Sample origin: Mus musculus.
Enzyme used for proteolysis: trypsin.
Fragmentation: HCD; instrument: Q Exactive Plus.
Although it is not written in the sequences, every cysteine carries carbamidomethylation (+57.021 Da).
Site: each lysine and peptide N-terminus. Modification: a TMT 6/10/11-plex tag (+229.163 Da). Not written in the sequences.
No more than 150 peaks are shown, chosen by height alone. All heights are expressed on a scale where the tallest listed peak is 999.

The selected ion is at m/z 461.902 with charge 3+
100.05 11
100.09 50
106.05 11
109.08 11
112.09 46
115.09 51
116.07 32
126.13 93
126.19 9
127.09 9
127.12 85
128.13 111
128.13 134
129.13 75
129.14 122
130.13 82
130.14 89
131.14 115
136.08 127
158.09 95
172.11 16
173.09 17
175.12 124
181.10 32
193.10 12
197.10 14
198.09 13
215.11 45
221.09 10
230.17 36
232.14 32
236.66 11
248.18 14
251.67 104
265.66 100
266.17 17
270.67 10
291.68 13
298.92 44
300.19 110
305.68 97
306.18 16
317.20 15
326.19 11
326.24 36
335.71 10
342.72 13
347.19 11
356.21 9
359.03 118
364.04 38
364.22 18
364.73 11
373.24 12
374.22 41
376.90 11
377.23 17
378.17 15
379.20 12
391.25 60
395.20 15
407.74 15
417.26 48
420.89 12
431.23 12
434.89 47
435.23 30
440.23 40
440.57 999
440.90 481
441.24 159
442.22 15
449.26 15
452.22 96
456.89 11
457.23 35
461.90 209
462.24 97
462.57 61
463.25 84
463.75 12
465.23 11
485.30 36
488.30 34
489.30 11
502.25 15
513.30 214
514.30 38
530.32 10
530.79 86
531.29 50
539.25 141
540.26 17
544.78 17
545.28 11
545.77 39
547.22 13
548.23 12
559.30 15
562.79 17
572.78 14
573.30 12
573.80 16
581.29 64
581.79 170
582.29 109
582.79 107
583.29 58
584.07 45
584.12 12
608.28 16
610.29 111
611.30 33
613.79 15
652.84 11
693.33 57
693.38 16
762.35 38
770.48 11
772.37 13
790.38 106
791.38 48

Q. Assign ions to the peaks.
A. 175.12 y1, 232.14 y2, 395.20 y3, 452.22 y4, 539.25 y5, 610.29 y6, 317.20 b1, 374.22 b2, 530.32 b3, 265.66 b3++, 158.09 y1-NH3, 215.11 y2-NH3, 378.17 y3-NH3, 693.33 y7-CH4SO, 790.38 y8-CH4SO, 356.21 b2-H2O, 513.30 b3-NH3, 305.68 b4-NH3++, 379.20 b5-NH3++, 440.57 p-CH4SO+++, 461.90 p+++, 112.09 imm. R-NH3, 136.08 imm. Y, 230.17 intact tag, 126.13 reporter ion, 127.12 reporter ion, 128.13 reporter ion, 128.13 reporter ion, 129.13 reporter ion, 129.14 reporter ion, 130.13 reporter ion, 130.14 reporter ion, 131.14 reporter ion, 266.17 b3++ iso1, 306.18 b4-NH3++ iso1, 440.90 p-CH4SO+++ iso1, 441.24 p-CH4SO+++ iso2, 462.24 p+++ iso1, 462.57 p+++ iso2, 514.30 b3-NH3 iso1, 540.26 y5 iso1, 611.30 y6 iso1, 791.38 y8-CH4SO iso1

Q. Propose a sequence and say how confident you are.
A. SGRPM[Oxidation]ASGYGR
P(correct): 99%

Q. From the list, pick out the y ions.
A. y1, y2, y3, y4, y5 and y6.

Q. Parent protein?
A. A-kinase anchor protein 8-like (Akap8l, Q9R0L7), residues 190 to 200.